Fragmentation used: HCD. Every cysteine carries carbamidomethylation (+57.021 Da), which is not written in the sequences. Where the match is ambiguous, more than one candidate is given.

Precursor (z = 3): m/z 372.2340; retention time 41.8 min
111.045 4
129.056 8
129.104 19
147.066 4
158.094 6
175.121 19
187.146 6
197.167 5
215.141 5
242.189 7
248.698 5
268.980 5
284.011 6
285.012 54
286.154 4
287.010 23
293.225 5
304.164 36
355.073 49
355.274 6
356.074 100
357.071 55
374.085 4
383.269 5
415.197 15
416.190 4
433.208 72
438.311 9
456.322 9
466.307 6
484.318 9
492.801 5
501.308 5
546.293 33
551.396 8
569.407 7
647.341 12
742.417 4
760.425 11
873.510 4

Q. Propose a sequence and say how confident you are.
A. LKILTLEER [0.99]

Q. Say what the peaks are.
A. [(158.094, "y1-NH3"), (175.121, "y1"), (242.189, "b2"), (286.154, "y2-H2O"), (304.164, "y2"), (355.274, "b3"), (415.197, "y3-H2O"), (433.208, "y3"), (456.322, "int(KILT)"), (501.308, "y8++"), (546.293, "y4"), (551.396, "b5-H2O"), (569.407, "b5"), (647.341, "y5"), (742.417, "y6-H2O"), (760.425, "y6"), (873.510, "y7")]

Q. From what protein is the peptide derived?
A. Serine/threonine-protein kinase 40 (STK40, Q8N2I9), residues 65 to 73.

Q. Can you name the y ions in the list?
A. y1, y2, y3, y4, y5, y6, y7 and y8.

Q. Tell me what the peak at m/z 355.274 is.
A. m/z: 355.274 | Ion: b3 | Description: the first 3 residues (LKI), charge 1+

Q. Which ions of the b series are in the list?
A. b2, b3 and b5.